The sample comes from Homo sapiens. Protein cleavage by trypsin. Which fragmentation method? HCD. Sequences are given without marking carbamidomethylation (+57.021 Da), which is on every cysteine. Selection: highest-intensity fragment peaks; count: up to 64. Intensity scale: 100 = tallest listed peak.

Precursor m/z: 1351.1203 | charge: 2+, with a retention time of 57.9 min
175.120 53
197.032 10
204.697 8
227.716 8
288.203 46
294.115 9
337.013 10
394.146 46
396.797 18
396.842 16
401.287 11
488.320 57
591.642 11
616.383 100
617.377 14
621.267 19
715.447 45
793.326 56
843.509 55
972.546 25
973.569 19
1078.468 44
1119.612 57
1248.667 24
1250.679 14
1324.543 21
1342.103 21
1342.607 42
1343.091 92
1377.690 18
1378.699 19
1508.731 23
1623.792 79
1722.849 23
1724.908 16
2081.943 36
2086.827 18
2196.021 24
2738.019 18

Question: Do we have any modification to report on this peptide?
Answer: No, nothing to report.

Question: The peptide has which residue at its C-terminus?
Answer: Arginine, R.

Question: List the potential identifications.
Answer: MFDLNGDGEVDMEEFEQVQSIIR - 0.99

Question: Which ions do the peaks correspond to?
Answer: 175.12 -> y1, 288.20 -> y2, 401.29 -> y3, 488.32 -> y4, 616.38 -> y5, 715.45 -> y6, 843.51 -> y7, 972.55 -> y8, 1119.61 -> y9, 1248.67 -> y10, 1377.69 -> y11, 1508.73 -> y12, 1623.79 -> y13, 1722.85 -> y14, 394.15 -> b3, 621.27 -> b5, 793.33 -> b7, 1078.47 -> b10, 1324.54 -> b12, 1342.10 -> precursor-H2O^2, 1342.61 -> precursor-NH3^2, 1378.70 -> y11 iso1